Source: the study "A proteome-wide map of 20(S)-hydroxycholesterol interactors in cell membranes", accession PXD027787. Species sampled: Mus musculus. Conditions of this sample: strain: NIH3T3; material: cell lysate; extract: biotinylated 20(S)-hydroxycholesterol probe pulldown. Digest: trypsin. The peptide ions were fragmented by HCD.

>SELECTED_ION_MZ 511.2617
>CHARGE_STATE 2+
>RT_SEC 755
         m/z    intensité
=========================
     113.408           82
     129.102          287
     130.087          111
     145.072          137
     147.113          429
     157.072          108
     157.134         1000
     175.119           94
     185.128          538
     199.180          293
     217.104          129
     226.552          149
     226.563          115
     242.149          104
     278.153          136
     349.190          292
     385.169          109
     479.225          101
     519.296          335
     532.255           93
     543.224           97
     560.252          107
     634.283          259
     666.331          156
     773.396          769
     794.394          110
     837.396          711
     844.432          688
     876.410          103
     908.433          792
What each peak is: 147.113 y1 +K | 278.153 y2 +M | 349.190 y3 +A | 519.296 y5 +GL | 666.331 y6 +M(ox) | 837.396 y8 +GN | 908.433 y9 +A | 185.128 b2 +IA | 242.149 b3 +G | 560.252 b6 +NM(ox)G | 129.102 y1-H2O | 130.087 y1-NH3 | 773.396 y8-CH4SO | 844.432 y9-CH4SO | 543.224 b6-NH3 | 157.134 a2 | 532.255 a6
Possible peptides:
- IAGNM(ox)GLAMK (99%)
PTMs: oxidation on M5; Precursor error: -0.8 ppm; Matched intensity: 79%; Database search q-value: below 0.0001; Taxon: Mus musculus; Neutral mass: 1020.509 Da; Residues the ladder does not order: none